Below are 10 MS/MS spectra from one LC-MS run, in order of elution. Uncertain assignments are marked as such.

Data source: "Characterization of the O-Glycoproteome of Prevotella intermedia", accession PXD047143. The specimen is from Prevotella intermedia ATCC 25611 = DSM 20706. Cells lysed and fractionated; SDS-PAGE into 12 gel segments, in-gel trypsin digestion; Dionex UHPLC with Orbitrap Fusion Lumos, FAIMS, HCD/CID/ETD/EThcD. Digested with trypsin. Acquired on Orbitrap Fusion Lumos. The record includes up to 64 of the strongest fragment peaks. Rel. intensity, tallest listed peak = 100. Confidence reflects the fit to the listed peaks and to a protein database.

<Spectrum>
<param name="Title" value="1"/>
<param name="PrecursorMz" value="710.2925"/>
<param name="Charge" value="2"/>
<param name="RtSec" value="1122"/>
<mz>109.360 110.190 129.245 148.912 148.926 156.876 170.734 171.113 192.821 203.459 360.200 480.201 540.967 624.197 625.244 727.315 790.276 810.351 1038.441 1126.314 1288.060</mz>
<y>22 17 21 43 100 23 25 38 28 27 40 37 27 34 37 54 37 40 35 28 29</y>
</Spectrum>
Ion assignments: 727.315 y6, 810.351 y7-CH4SO, 171.113 b2, 625.244 y10 2+, 1038.441 y9-CH4SO
Peptide: VAM(ox)NNM(ox)GYMNSR (low, 60%)
Observed mass: 1418.570 Da

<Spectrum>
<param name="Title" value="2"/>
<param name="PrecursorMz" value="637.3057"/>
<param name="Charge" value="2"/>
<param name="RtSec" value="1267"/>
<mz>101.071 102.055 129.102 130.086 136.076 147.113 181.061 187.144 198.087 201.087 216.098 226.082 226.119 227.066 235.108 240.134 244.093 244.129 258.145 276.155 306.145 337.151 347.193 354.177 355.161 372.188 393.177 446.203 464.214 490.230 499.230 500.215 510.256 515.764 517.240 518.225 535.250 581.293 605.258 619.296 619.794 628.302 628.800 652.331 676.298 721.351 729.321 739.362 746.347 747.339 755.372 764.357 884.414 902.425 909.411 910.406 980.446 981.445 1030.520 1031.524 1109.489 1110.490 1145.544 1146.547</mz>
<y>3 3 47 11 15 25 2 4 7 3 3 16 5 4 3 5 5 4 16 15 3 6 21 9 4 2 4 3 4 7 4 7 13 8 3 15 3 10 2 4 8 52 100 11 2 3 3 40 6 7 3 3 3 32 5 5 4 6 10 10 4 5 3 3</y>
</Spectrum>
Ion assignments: 628.302 parent-H2O 2+, 129.102 y1-H2O, 739.362 y7, 902.425 y8, 147.113 y1, 347.193 y3, 258.145 y2-H2O, 226.082 b2-H2O, 276.155 y2, 518.225 b4-NH3, 136.076 Y immonium, 510.256 y4, 652.331 y6, 130.086 y1-NH3, 1031.524 y9 iso1, 1030.520 y9, 581.293 y5, 354.177 b3-H2O, 515.764 y9 2+, 746.347 b7-H2O, 244.093 b2, 910.406 b8-H2O iso1, 909.411 b8-H2O, 980.446 b9-H2O, 393.177 int(YSAA), 227.066 b2-NH3, 355.161 b3-NH3, 464.214 b8 2+, 244.129 int(DK), 1109.489 b10-H2O, 235.108 int(AY), 535.250 b4, 517.240 b4-H2O, 884.414 y8-H2O, 201.087 int(AE), 1146.547 y10 iso1, 102.055 E immonium, 101.071 a1, 306.145 int(AAY), 764.357 b7, 1145.544 y10, 216.098 a2, 721.351 y7-H2O, 372.188 b3, 676.298 b6-NH3, 605.258 b5-NH3
Peptide: QDKYSAAYAEK (very high, 99%)
Explained intensity: 72%
Bonds covered: 10 of 10
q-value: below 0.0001
Observed mass: 1272.597 Da

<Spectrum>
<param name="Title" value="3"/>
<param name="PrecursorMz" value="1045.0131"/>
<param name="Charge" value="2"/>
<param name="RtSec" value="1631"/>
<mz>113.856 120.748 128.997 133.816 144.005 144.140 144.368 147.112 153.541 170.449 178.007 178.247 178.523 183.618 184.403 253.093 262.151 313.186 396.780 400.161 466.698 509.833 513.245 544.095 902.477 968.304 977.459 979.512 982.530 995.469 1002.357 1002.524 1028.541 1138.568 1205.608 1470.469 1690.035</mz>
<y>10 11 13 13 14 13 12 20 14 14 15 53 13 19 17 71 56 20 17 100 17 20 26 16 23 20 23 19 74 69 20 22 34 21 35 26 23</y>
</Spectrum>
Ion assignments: 400.161 b3, 253.093 b2, 995.469 y8, 1205.608 y10, 513.245 b4, 977.459 y8-H2O, 313.186 int(PSK), 147.112 y1
Peptide: DHFLKNEPIPSKEDEYK (high, 90%)
Explained intensity: 36%
Bonds covered: 6 of 16
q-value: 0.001
Observed mass: 2088.012 Da

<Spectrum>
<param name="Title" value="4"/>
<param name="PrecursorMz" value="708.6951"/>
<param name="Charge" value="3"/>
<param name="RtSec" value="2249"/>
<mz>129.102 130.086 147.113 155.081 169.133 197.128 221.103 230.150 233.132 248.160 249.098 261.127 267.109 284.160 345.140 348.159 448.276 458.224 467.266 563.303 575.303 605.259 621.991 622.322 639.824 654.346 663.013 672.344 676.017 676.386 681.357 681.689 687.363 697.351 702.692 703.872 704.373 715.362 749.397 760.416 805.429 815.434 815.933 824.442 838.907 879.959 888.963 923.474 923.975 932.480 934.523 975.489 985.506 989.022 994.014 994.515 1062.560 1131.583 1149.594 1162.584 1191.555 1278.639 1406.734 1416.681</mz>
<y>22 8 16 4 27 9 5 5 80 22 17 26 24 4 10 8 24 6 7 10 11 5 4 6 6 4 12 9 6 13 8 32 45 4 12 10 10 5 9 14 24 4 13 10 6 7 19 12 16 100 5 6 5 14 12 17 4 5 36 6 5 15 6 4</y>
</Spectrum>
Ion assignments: 932.480 y16 2+, 233.132 a2, 687.363 parent-CH4SO 3+, 1149.594 y10, 261.127 b2, 448.276 y4, 805.429 y7, 129.102 y1-H2O, 248.160 y2, 888.963 y15 2+, 923.975 y16-NH3 2+, 147.113 y1, 1278.639 y11, 760.416 y13 2+, 989.022 y17 2+, 676.386 y6, 815.933 y14-NH3 2+, 702.692 parent-H2O 3+, 923.474 y16-H2O 2+, 575.303 y10 2+, 704.373 y12 2+ iso1, 563.303 y5, 824.442 y14 2+, 345.140 int(SEQ), 703.872 y12 2+, 197.128 b2-CH4SO, 348.159 b3, 130.086 y1-NH3, 879.959 y15-H2O 2+, 467.266 y8 2+, 622.322 y16 3+ iso1, 458.224 int(LSEQ), 975.489 b8, 1406.734 y12, 639.824 y11 2+, 838.907 b14 2+, 1131.583 y10-H2O, 230.150 y2-H2O, 1191.555 b10, 605.259 b5, 815.434 y14-H2O 2+, 654.346 b6-CH4SO, 1062.560 y9, 621.991 y16 3+, 284.160 b3-CH4SO
Peptide: M(ox)LSEQLKESEKEIDSLTK (very high, 99%)
Explained intensity: 77%
Bonds covered: 16 of 17
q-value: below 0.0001
Observed mass: 2123.063 Da

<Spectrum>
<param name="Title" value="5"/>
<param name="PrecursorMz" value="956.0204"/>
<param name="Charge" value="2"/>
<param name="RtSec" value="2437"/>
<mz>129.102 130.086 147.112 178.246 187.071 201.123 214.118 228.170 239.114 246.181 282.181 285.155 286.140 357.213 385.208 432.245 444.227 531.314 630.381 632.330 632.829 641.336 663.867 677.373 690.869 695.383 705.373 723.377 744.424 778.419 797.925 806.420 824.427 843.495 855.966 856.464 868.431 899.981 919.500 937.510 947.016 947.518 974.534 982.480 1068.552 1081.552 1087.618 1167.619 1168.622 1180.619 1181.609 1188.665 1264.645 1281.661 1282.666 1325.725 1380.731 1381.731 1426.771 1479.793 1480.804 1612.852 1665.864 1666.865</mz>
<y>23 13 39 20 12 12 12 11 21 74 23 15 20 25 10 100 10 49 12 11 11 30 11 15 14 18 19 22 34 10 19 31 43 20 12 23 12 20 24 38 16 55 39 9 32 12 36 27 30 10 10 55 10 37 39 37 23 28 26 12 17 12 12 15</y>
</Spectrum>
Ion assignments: 432.245 y4, 246.181 y2, 1188.665 y11, 531.314 y5, 824.427 b8, 1282.666 b12 iso1, 147.112 y1, 974.534 y9, 937.510 b9, 1325.725 y12, 1281.661 b12, 1087.618 y10, 744.424 y7, 1068.552 b10, 641.336 b12 2+, 1168.622 b11 iso1, 1381.731 b13 iso1, 1167.619 b11, 1426.771 y13, 357.213 b4, 919.500 b9-H2O, 1380.731 b13, 129.102 y1-H2O, 282.181 b3-H2O, 856.464 y16 2+ iso1, 723.377 b7, 239.114 int(TH), 286.140 int(VGE), 843.495 y8, 705.373 b7-H2O, 695.383 a7, 1480.804 b14 iso1, 947.016 parent-H2O 2+, 1666.865 b16 iso1, 285.155 int(VGQ), 690.869 b13 2+, 130.086 y1-NH3, 214.118 int(VN), 187.071 int(GE), 630.381 y6, 201.123 b2, 1665.864 b16, 1479.793 b14, 855.966 y16 2+, 632.829 b12-H2O 2+ iso1, 632.330 b12-H2O 2+, 228.170 y2-H2O, 1264.645 b12-NH3, 444.227 int(MVNV), 385.208 int(VVGE)
Peptide: LSVGQTHTIMVNVVGEVK (very high, 99%)
Explained intensity: 84%
Bonds covered: 14 of 17
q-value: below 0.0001
Observed mass: 1910.026 Da

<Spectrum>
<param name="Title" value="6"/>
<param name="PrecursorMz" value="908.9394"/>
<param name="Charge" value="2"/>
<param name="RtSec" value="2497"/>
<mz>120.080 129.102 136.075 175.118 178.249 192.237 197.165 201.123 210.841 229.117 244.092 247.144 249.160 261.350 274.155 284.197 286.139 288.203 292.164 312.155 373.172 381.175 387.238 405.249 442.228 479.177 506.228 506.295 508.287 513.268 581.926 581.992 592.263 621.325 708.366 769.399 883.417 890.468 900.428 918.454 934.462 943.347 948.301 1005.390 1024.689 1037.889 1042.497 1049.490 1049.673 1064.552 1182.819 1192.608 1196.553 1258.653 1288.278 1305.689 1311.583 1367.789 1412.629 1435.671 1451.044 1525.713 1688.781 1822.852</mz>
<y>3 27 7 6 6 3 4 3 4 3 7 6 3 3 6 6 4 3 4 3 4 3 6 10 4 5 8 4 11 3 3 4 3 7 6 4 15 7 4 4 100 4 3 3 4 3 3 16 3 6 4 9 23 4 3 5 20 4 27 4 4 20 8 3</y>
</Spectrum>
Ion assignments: 934.462 y8, 1412.629 y12, 1196.553 y10, 1525.713 y13, 1311.583 y11, 1049.490 y9, 883.417 b7, 508.287 y4, 405.249 b3, 1688.781 y14, 621.325 b5, 136.075 Y immonium, 387.238 b3-H2O, 708.366 y6, 274.155 b2-H2O, 175.118 y1, 479.177 int(TDFD), 292.164 b2, 506.295 b4, 900.428 parent-NH3 2+, 120.080 F immonium, 288.203 y2
Peptide: KYLTDFDPEAEGYLR (very high, 99%)
Explained intensity: 61%
Bonds covered: 11 of 14
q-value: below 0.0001
Observed mass: 1815.864 Da

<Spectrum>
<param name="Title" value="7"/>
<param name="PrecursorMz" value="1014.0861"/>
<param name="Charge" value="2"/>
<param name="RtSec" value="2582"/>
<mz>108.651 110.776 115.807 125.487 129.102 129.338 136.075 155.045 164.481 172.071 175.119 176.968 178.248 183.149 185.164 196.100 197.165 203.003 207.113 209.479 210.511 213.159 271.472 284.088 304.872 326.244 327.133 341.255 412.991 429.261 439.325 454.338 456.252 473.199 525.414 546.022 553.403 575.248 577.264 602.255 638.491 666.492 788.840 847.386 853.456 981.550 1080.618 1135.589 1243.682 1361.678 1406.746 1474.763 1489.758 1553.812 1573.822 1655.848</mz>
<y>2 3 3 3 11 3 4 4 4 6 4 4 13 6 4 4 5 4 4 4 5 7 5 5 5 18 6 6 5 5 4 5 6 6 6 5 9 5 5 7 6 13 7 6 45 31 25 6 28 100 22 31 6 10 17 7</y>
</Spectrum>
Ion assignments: 1361.678 y12, 1474.763 y13, 326.244 int(VLL), 1573.822 y14, 666.492 b6, 553.403 b5, 1135.589 y10, 525.414 a5, 638.491 a6, 341.255 b3, 454.338 b4, 439.325 int(LLVL), 136.075 Y immonium, 175.119 y1
Peptide: KVLLVLPEAQNNVYLSAR (high, 90%)
Explained intensity: 40%
Bonds covered: 6 of 17
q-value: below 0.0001
Observed mass: 2026.158 Da
Likely also present: GNEATFYYVKPGTFYLR (2+, m/z 1013.50): 172.071 b2, 473.199 b5, 853.456 y7, 981.550 y8, 1080.618 y9, 1243.682 y10, 1406.746 y11, 1553.812 y12

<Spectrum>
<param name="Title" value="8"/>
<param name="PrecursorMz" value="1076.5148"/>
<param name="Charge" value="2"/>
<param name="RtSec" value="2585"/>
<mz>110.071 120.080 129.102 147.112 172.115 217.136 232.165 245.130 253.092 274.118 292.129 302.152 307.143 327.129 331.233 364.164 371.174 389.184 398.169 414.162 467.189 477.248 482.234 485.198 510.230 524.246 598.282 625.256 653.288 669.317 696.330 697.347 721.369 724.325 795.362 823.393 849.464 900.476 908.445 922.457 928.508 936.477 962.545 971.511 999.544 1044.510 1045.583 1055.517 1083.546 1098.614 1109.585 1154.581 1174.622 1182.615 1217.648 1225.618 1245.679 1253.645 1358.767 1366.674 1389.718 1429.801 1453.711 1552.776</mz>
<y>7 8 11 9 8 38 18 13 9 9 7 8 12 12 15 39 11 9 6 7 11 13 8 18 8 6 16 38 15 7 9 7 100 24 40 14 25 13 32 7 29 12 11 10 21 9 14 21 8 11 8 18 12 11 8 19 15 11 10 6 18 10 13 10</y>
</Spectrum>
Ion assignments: 721.369 y6, 364.164 y3, 217.136 a2, 849.464 y7, 1389.718 y12-CH4SO, 485.198 int(SFYS), 1045.583 y9-CH4SO, 245.130 b2, 477.248 y4, 1453.711 y12, 307.143 y2, 1174.622 y10-CH4SO, 962.545 y8, 129.102 y1-H2O, 371.174 b4-H2O, 1552.776 y13-CH4SO, 274.118 int(GSF-H2O), 1044.510 parent-CH4SO 2+, 389.184 b4, 147.112 y1, 1109.585 y9, 120.080 F immonium, 302.152 b3, 292.129 int(GSF), 1366.674 y11, 398.169 int(SFY)
Peptide: MIGSFYSQEM(ox)LKPFIGC(cam)K (very high, 99%)
Explained intensity: 45%
Bonds covered: 13 of 17
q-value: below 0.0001
Observed mass: 2151.015 Da

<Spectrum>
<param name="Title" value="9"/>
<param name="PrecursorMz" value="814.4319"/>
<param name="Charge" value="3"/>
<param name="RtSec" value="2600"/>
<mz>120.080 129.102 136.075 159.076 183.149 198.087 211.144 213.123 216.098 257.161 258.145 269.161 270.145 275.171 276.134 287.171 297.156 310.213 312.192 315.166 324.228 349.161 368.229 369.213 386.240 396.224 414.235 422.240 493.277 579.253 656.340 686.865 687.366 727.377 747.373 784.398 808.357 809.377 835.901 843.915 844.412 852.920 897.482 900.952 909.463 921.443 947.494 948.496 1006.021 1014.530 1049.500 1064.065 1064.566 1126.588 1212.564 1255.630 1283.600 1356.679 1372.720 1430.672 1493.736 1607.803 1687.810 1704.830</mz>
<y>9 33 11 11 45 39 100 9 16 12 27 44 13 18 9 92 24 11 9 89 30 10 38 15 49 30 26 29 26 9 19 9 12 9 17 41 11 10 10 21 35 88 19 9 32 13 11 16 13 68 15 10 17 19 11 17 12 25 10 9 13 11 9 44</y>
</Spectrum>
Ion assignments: 211.144 int(PI), 287.171 a4, 315.166 b4, 852.920 y15 2+, 1014.530 y18 2+, 386.240 a5, 183.149 int(PI-CO), 1704.830 y15, 784.398 y7, 198.087 b3-H2O, 844.412 y15-NH3 2+, 129.102 y1-H2O, 909.463 y16 2+, 396.224 b5-H2O, 324.228 int(PII), 422.240 y3, 258.145 y2-NH3, 493.277 y4, 414.235 b5, 1356.679 y12, 297.156 b4-H2O, 843.915 y15-H2O 2+, 1126.588 y10, 897.482 y8, 656.340 y5, 275.171 y2, 747.373 y13 2+, 1064.566 y19 2+ iso1, 1255.630 y11, 216.098 b3, 1493.736 y13, 1006.021 y18-NH3 2+, 257.161 y2-H2O, 136.075 Y immonium, 159.076 b2, 310.213 int(VPI), 349.161 int(PNH), 1064.065 y19 2+, 900.952 y16-NH3 2+, 276.134 int(FQ), 1687.810 y15-NH3, 727.377 y6, 120.080 F immonium, 579.253 int(PNHTE)
Peptide: GTGVVPIIPNHTETQLGAYAFQK (very high, 99%)
Explained intensity: 82%
Bonds covered: 17 of 22
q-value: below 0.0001
Observed mass: 2440.274 Da

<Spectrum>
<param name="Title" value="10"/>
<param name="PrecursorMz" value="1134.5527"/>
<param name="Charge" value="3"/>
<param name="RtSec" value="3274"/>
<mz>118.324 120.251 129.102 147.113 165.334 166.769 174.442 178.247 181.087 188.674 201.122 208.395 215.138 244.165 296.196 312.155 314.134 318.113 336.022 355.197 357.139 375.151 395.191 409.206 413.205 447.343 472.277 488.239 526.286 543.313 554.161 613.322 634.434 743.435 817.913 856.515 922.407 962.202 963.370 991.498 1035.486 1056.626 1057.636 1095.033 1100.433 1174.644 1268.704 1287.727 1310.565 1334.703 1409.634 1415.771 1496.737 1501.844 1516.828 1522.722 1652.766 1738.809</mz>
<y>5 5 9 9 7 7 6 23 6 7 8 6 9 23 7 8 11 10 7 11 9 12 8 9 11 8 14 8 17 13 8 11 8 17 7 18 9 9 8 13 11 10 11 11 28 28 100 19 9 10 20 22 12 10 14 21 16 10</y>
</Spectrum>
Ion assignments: 1268.704 y12, 1100.433 b10, 244.165 y2, 1415.771 y13, 1522.722 b14, 1409.634 b13, 856.515 y8, 743.435 y7, 526.286 y5-NH3, 472.277 y4, 1516.828 y14, 543.313 y5, 375.151 b4, 413.205 int(PDTV), 314.134 int(PDT), 613.322 int(PDTVIS), 1057.636 y10 iso1, 355.197 y3-H2O, 1738.809 b16, 1056.626 y10, 215.138 int(TL), 1310.565 b12, 357.139 b4-H2O, 129.102 y1-H2O, 147.113 y1, 488.239 b5, 963.370 b9, 201.122 int(TV)
Peptide: TGDTLC(cam)DEAHPIVLESM(ox)TFPDTVISIAVEPK (very high, 99%)
Explained intensity: 61%
Bonds covered: 18 of 30
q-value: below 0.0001
Observed mass: 3400.636 Da